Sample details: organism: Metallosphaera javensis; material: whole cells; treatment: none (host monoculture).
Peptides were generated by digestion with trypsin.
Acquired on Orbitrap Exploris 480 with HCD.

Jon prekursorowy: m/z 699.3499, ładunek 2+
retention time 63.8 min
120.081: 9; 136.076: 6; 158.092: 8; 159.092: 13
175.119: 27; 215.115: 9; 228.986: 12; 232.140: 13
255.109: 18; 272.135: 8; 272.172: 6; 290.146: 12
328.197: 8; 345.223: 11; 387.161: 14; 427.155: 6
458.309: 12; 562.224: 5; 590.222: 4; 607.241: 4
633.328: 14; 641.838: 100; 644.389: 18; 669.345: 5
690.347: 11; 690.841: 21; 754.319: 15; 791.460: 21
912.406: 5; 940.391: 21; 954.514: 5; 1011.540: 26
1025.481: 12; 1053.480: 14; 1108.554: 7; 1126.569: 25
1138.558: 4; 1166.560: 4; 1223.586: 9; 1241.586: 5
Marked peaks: y1 at 175.12, y2 at 232.14, y3 at 345.22, y4 at 458.31, y5 at 644.39, y6 at 791.46, y7 at 954.51, y8 at 1011.54, y9 at 1126.57, y10++ at 641.84, b2 at 272.14, b3 at 387.16, b5 at 607.24, b6 at 754.32, b7 at 940.39, b8 at 1053.48, b9 at 1166.56, b10 at 1223.59, y1-NH3 at 158.09, y2-NH3 at 215.12, y3-NH3 at 328.20, y9-H2O at 1108.55, y10-NH3++ at 633.33, b2-NH3 at 255.11, b4-NH3 at 427.16, b5-NH3 at 590.22, a8 at 1025.48, precursor-H2O++ at 690.35, precursor-NH3++ at 690.84, F immonium at 120.08, Y immonium at 136.08, W immonium at 159.09
Interpretation: DRDGYFWILGR
ID confidence: 99%
Modified residues: none | Elemental formula: C65H92N18O17 | Calculated mass: 1396.6888 Da | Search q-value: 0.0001 | Stretches of unproven order: none